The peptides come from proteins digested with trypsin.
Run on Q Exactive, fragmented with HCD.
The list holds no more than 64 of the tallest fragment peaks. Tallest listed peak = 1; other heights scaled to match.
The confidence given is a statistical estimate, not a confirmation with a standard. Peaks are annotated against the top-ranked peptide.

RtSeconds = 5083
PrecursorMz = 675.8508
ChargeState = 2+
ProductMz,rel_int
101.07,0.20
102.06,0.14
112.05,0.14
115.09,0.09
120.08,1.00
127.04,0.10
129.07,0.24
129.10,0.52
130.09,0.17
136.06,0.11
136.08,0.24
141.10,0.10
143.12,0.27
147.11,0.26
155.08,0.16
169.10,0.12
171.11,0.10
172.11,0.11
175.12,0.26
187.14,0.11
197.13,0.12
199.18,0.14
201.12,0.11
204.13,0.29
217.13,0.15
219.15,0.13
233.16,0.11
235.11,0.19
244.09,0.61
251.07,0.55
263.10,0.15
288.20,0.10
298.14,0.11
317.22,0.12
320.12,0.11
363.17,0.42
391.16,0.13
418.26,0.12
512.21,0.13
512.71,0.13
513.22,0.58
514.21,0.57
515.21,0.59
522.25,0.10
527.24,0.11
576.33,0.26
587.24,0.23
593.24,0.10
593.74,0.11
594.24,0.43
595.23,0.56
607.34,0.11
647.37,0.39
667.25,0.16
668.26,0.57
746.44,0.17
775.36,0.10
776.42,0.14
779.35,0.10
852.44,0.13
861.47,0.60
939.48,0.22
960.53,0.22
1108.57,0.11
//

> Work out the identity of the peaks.
y1 (147.11), y2 (204.13), y3 (317.22), y4 (418.26), y6 (576.33), y7 (647.37), y8 (746.44), y9 (861.47), y10 (960.53), b2 (129.07), b3 (244.09), b4 (391.16), b8 (775.36), y1-H2O (129.10), y1-NH3 (130.09), a2 (101.07), a4 (363.17), int GDF (320.12), Imm-F (120.08)

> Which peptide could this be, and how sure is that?
AGDFVDVAGTTIGK
Confidence: 99%

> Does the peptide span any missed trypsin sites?
No missed cleavages.